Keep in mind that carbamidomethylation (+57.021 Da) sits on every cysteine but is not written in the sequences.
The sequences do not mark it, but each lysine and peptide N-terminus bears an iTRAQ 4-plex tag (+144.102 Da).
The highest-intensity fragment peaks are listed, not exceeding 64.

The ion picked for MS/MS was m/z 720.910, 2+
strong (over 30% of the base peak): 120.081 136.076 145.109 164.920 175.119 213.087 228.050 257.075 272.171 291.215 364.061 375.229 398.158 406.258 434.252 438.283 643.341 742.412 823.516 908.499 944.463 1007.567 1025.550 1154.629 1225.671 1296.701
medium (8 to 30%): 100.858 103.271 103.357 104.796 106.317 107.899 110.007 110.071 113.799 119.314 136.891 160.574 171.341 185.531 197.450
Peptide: AAFVAYALAFPR
Probability: 99%
Competing matches: none
PTMs: only the fixed ones | Chemical formula: C68[13C]3H105N16[15N]O15 | Explained intensity: 38% | Backbone bonds with an ion: 6 of 11 | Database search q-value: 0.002 | Protein match: Nicotinate phosphoribosyltransferase (Naprt, Q8CC86) | Location: 270-281 | Taxon: Mus musculus | Observed mass: 1439.805 Da | Order not fixed by the main ion series: A5-F10
Annotated peaks:
- y1, 175.119
- F immonium, 120.081
- Y immonium, 136.076
- y9, 1007.567
- b3, 434.252
- y8, 908.499
- a3, 406.258
- y10, 1154.629
- y11, 1225.671
- y2, 272.171
- intact tag, 145.109

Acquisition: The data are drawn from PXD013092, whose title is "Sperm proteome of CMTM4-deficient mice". Material from Mus musculus was analysed. Sample conditions: material: sperm; itraq mix: Cmtm4 knockout and wild type. Digestion was done with trypsin. MS used: Q Exactive.